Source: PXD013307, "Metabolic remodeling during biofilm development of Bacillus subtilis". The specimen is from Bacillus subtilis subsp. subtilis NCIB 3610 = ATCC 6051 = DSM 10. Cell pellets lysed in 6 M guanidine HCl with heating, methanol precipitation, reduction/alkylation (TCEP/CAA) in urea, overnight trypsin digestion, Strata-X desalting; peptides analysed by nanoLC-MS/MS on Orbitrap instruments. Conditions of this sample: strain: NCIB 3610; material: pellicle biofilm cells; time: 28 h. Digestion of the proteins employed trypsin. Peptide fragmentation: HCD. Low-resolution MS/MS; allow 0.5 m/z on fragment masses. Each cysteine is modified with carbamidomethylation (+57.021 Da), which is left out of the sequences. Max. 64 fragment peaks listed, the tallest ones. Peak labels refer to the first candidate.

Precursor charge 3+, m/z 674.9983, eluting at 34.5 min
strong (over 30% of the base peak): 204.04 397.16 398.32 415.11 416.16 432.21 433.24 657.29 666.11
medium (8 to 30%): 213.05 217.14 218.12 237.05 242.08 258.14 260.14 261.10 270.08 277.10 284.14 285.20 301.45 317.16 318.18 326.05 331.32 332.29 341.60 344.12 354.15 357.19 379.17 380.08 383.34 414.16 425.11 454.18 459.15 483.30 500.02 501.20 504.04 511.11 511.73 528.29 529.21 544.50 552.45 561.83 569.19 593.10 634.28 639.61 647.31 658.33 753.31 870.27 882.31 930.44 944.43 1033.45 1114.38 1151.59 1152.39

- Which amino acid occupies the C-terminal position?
  R (arginine).

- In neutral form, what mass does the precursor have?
  The calculation (m/z − 1.00728) × 3 returns 2021.973 Da.

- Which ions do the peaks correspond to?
  * 213.05 = b4++
* 217.14 = b2
* 258.14 = y2-H2O
* 285.20 = y5++
* 326.05 = a3
* 354.15 = b3
* 357.19 = y3-H2O
* 397.16 = a4
* 414.16 = y4-H2O
* 415.11 = y4-NH3
* 425.11 = b4
* 432.21 = y4
* 569.19 = y5
* 753.31 = y7
* 882.31 = y8
* 1114.38 = y10

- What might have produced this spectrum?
  ESHALYHATMEALHGVTR
Chance of being right: 0.99
Other candidates: -